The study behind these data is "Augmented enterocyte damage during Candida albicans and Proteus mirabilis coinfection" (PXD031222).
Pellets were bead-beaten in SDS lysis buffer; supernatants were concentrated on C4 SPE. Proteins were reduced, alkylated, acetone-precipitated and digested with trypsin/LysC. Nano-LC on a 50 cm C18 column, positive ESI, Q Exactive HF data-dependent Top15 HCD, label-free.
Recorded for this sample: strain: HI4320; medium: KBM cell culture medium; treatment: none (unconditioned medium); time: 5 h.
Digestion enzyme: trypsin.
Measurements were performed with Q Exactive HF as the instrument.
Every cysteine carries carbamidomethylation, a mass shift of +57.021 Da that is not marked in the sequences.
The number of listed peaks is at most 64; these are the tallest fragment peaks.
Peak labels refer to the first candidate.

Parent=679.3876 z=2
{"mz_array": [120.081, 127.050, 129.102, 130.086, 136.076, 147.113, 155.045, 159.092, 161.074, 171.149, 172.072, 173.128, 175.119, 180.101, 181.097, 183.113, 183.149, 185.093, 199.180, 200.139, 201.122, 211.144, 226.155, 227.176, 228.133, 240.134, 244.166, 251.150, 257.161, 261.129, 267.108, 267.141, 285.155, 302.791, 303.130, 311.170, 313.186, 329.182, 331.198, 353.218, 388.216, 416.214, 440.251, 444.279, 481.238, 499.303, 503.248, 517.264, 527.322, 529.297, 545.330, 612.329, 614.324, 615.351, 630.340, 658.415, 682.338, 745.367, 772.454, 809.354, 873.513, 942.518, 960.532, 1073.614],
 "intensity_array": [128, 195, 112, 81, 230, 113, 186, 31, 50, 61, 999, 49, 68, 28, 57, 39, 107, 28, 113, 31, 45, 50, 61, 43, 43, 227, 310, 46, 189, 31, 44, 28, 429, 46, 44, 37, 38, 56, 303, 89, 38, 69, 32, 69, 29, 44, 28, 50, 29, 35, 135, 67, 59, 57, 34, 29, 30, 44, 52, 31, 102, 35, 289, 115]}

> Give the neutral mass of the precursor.
1356.761 Da, where the mass equals 2 times (m/z − 1.00728).

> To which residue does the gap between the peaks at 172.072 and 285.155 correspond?
The spacing comes out at 113.083. That corresponds to leucine or isoleucine (L/I), residue mass 113.084.

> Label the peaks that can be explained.
y1 +K at 147.113 | y2 +P at 244.166 | y3 +S at 331.198 | y4 +L at 444.279 | y5 +T at 545.330 | y6 +I at 658.415 | y7 +N at 772.454 | y8 +T at 873.513 | y9 +S at 960.532 | y10 +L at 1073.614 | b2 +GN at 172.072 | b3 +L at 285.155 | y1-18 at 129.102 | y1-17 at 130.086 | y2-18 at 226.155 | y3-18 at 313.186 | y5-18 at 527.322 | y9-18 at 942.518 | b2-17 at 155.045 | b3-18 at 267.141 | a3 at 257.161 | int(LS-28) at 173.128 | int(LS-18) at 183.113 | int(SP) at 185.093 | int(LL-28) at 199.180 | int(NL-28) at 200.139 | int(LS) at 201.122 | int(LL) at 227.176 | int(NL) at 228.133 | int(STN) at 303.130 | int(TNI-18) at 311.170 | int(TNI) at 329.182 | int(LSTN) at 416.214

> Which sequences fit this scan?
GNLLSTNITLSPK, 99%